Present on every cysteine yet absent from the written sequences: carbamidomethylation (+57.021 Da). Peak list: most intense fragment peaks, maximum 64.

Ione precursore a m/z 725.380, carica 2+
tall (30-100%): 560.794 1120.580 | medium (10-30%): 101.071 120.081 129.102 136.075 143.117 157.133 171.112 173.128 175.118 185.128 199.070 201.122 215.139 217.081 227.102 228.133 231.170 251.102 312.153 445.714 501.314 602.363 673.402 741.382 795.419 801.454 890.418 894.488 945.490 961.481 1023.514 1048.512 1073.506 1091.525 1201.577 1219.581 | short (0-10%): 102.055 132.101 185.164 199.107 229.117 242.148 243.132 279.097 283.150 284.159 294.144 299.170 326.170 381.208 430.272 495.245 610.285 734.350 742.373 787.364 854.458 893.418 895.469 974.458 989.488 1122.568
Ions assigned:
mz,ion
101.071,imm. Q
102.055,a1
132.101,y1
199.070,b2-H2O
217.081,b2
231.170,y2
312.153,b3-H2O
326.170,int PEV
795.419,y7
894.488,y8
1073.506,b10-H2O
1091.525,b10
1120.580,y10
1201.577,b11-H2O
1219.581,b11
Top hit: ESIPEVSEVVQVL with a sodium ion in place of a proton (+21.982 Da); the site is not settled
Assignment confidence: very likely
Other possibilities: none
Observed mass: 1448.745 Da

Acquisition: The peptides come from proteins digested with trypsin. These are HCD spectra acquired on Q Exactive.